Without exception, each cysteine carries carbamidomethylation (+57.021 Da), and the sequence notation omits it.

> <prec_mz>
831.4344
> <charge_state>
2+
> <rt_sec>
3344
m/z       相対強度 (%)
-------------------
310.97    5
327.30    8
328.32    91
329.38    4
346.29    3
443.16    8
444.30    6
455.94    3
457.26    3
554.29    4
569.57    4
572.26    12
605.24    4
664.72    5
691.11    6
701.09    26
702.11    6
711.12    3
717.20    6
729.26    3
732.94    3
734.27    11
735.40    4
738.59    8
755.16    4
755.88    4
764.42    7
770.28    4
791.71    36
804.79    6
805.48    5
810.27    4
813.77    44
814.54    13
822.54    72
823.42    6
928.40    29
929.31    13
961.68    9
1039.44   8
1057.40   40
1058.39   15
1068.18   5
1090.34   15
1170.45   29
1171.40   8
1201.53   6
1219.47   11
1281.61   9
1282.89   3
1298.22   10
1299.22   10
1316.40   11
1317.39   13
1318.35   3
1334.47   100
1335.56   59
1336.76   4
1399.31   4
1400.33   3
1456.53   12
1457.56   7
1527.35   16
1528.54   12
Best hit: K[+6.0201]AGTQIENIEEDFR[+6.0201], firm
Modifications: a heavy SILAC label on K1 and a heavy SILAC label on R14 | Residues the ladder does not order: G3-T4, N8-I9, F13-R14
Ion assignments: 328.32: y2; 443.16: y3; 572.26: y4; 701.09: y5; 928.40: y7; 1057.40: y8; 1170.45: y9; 1298.22: y10; 1456.53: y12; 1527.35: y13; 764.42: y13^2; 605.24: b6; 734.27: b7; 1090.34: b10; 1219.47: b11; 1334.47: b12; 310.97: y2-NH3; 1039.44: y8-H2O; 1281.61: y10-NH3; 717.20: b7-NH3; 1201.53: b11-H2O; 1316.40: b12-H2O; 1317.39: b12-NH3; 822.54: prec-H2O^2; 702.11: y5 iso1; 735.40: b7 iso1; 929.31: y7 iso1; 1058.39: y8 iso1; 1171.40: y9 iso1; 1299.22: y10 iso1; 1318.35: b12-NH3 iso1; 1335.56: b12 iso1; 1457.56: y12 iso1; 1528.54: y13 iso1

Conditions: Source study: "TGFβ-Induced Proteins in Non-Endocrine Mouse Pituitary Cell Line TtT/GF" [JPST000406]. Species: Mus musculus. The study asks which proteins are induced by TGFβ in the mouse pituitary cell line TtT/GF, which has folliculostellate and pericyte-like properties. SILAC was used: vehicle-treated cells in light medium were mixed with heavy-labelled cells treated with TGFβ or with the TGFβ receptor I inhibitor SB431542, in three experiments, with fractionated samples measured twice. Sample details: strain: TtT/GF; material: cultured cells; silac mix: vehicle (light) and SB431542 TGFβ receptor I inhibitor (heavy); fraction: fraction 4. Cleavage enzyme: trypsin. Instrument of acquisition: LTQ Orbitrap. Fragment masses are of low resolution, good to about 0.5 m/z.